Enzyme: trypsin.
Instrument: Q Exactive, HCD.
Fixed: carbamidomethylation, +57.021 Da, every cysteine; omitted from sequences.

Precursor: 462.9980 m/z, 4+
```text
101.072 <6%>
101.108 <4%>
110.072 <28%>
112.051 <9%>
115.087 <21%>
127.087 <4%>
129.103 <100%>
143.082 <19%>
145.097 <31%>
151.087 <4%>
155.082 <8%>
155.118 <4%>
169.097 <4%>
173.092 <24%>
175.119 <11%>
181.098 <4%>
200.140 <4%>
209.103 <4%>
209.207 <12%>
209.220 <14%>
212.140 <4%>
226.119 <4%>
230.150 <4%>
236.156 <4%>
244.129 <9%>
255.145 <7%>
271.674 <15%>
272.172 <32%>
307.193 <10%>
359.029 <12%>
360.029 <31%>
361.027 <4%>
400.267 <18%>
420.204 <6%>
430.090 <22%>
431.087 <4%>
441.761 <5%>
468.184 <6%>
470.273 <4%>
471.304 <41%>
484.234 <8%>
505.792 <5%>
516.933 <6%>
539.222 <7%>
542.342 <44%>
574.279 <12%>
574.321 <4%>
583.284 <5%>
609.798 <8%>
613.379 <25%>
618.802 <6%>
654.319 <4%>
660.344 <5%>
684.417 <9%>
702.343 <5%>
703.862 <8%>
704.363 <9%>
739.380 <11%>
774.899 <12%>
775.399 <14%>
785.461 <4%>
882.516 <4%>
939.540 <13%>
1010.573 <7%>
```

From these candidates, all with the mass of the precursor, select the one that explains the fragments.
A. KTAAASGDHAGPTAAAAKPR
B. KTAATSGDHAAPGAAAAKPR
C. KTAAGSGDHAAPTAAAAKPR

A fits best.

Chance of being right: 99%
Fragment annotation: 175.119 (y1) | 272.172 (y2) | 400.267 (y3) | 471.304 (y4) | 236.156 (y4++) | 542.342 (y5) | 271.674 (y5++) | 613.379 (y6) | 307.193 (y6++) | 684.417 (y7) | 785.461 (y8) | 882.516 (y9) | 441.761 (y9++) | 939.540 (y10) | 470.273 (y10++) | 1010.573 (y11) | 505.792 (y11++) | 574.321 (y12++) | 660.344 (y14++) | 703.862 (y15++) | 739.380 (y16++) | 774.899 (y17++) | 516.933 (y17+++) | 230.150 (b2) | 702.343 (b8) | 420.204 (b9++) | 484.234 (b11++) | 583.284 (b13++) | 618.802 (b14++) | 654.319 (b15++) | 255.145 (y2-NH3) | 212.140 (b2-H2O) | 574.279 (b13-H2O++) | 609.798 (b14-H2O++) | 101.108 (a1) | 115.087 (internal-AA-CO) | 127.087 (internal-GP-CO) | 143.082 (internal-AA) | 145.097 (internal-TA-CO) | 155.082 (internal-GP) | 173.092 (internal-TA) | 200.140 (internal-AK) | 209.103 (internal-HA) | 226.119 (internal-AGP) | 244.129 (internal-TAA) | 110.072 (Imm-H) | 704.363 (y15++ 13C) | 775.399 (y17++ 13C)